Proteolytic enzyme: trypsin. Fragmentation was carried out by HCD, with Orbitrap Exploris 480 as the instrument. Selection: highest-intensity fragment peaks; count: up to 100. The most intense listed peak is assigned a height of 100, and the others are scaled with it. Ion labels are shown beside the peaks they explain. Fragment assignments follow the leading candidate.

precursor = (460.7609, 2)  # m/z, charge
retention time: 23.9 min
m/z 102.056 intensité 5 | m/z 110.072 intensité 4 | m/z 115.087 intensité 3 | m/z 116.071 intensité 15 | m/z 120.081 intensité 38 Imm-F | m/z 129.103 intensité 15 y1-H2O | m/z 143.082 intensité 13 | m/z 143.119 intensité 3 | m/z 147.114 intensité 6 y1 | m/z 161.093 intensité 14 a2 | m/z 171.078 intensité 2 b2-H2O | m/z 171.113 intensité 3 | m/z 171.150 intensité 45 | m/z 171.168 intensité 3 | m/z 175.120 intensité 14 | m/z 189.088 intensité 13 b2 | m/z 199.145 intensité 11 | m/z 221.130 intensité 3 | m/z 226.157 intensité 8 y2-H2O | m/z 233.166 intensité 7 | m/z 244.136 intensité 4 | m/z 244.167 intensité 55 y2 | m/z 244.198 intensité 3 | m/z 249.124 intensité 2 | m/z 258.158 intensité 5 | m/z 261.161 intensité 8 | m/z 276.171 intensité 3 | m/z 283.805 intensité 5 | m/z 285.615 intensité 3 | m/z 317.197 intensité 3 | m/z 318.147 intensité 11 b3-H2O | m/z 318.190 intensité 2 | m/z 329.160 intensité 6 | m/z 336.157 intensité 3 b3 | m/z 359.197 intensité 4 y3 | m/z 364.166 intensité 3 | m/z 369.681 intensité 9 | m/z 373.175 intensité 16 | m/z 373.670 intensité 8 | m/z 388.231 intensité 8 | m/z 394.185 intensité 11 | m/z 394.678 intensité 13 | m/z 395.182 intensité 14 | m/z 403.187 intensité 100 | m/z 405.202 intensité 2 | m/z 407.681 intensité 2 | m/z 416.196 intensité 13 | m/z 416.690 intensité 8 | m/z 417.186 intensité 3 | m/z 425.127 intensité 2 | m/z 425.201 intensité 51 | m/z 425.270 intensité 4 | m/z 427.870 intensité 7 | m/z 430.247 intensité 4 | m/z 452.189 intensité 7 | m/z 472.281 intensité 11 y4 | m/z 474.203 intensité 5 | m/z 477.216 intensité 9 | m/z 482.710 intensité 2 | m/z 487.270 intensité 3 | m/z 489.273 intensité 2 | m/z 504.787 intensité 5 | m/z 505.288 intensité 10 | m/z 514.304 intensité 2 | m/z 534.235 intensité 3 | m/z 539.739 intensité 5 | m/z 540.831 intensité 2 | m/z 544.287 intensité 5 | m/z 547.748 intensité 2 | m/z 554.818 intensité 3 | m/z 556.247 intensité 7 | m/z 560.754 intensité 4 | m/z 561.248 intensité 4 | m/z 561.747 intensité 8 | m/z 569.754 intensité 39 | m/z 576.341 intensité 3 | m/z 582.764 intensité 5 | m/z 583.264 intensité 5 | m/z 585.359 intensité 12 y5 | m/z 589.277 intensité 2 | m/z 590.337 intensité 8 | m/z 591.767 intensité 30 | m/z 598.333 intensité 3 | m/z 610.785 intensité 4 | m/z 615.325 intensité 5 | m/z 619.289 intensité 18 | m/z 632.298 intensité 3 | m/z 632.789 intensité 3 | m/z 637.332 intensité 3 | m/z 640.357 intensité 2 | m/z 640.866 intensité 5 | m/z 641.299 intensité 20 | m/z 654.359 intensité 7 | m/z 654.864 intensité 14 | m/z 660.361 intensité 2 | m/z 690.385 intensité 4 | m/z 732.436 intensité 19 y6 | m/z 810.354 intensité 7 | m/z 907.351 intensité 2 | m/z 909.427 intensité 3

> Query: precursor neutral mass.
919.507 Da [(m/z − 1.00728) × 2].

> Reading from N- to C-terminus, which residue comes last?
It is lysine (K).

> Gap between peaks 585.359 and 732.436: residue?
The spacing comes out at 147.077. That corresponds to phenylalanine (F), residue mass 147.068.

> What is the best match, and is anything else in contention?
STFLIDPK
Confidence: 0.99
Could also be: none found

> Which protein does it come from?
thioredoxin-dependent peroxiredoxin (C3Y92_05055, A0A4P6HHN6, Solidesulfovibrio carbinolicus), residues 125 to 132.

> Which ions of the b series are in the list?
b2 and b3.

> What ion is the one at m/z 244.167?
Ion: y2. m/z: 244.167. Corresponds to the last 2 residues (PK), charge 1+.

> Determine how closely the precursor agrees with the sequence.
Calc. m/z 460.7580, error +6.3 ppm.